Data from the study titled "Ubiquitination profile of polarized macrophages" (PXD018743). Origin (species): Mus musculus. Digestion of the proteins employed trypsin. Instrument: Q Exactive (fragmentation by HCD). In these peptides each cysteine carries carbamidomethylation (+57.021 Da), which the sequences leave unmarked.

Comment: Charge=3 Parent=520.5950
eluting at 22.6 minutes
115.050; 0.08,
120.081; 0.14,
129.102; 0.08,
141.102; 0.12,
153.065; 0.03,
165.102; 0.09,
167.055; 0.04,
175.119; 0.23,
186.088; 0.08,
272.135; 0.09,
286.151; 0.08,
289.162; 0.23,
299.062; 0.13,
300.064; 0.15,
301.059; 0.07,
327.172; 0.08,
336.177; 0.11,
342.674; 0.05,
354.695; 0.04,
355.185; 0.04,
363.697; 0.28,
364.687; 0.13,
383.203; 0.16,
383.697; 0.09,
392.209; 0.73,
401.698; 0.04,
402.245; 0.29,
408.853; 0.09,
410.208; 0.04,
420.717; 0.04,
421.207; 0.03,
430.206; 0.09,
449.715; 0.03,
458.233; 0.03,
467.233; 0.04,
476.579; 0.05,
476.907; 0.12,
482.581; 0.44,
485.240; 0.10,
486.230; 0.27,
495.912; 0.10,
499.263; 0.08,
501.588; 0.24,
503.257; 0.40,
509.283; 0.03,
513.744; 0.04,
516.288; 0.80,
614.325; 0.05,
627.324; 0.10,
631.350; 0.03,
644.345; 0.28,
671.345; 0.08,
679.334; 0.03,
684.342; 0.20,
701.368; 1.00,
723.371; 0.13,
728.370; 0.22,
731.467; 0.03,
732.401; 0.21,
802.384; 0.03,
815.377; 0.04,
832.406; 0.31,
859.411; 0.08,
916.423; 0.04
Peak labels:
* 175.119 = y1
* 186.088 = int(GQ)
* 272.135 = y2-NH3
* 286.151 = b2
* 289.162 = y2
* 342.674 = y6-NH3(2+)
* 364.687 = b5(2+)
* 402.245 = y3
* 421.207 = b6-H2O(2+)
* 430.206 = b6(2+)
* 449.715 = b7-H2O(2+)
* 458.233 = a4
* 486.230 = b4
* 499.263 = y4-NH3
* 513.744 = b8-H2O(2+)
* 516.288 = y4
* 627.324 = y5-NH3
* 644.345 = y5
* 684.342 = y6-NH3
* 701.368 = y6
* 728.370 = b5
* 815.377 = y7-NH3
* 832.406 = y7
* 859.411 = b6
* 916.423 = b7
Leading candidate: ERAEK[+114.0429]MGQNLNR
Posterior probability: 99%
Theoretical neutral mass: 1558.7634 Da
Mass error: -0.2 ppm
Explained intensity: 50%
Bonds covered: 9 of 11
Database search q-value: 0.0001
Organism: Mus musculus
Order not fixed by the main ion series: E1-R2, A3-E4